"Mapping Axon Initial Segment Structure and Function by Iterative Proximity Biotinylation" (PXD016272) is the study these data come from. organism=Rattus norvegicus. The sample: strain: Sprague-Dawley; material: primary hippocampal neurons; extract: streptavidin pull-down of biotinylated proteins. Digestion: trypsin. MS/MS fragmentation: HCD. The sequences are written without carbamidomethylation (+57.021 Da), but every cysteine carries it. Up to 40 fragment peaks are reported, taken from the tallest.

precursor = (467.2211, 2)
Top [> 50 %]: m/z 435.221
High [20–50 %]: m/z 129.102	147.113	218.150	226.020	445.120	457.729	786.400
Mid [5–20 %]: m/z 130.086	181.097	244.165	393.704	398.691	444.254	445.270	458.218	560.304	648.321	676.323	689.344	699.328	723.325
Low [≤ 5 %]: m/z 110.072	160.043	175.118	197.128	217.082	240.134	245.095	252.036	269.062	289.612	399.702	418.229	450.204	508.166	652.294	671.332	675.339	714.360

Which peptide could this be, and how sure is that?
M(ox)PEDQVAK
Est. probability: 0.99
Other possibilities: none

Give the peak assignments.
| m/z | ion |
|---|---|
| 129.102 | y1-H2O |
| 130.086 | y1-NH3 |
| 147.113 | y1 |
| 181.097 | b2-CH4SO |
| 218.150 | y2 |
| 245.095 | b2 |
| 393.704 | y7++ |
| 435.221 | parent-CH4SO++ |
| 445.270 | y4 |
| 458.218 | parent-H2O++ |
| 560.304 | y5 |
| 652.294 | b6-CH4SO |
| 671.332 | y6-H2O |
| 689.344 | y6 |
| 786.400 | y7 |

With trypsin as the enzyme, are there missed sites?
Missed sites: 0.

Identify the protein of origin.
Neurofascin (Nfasc, P97685), residues 527 to 534.

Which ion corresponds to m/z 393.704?
m/z 393.704 is labelled y7++, which refers to the last 7 residues (PEDQVAK), charge 2+.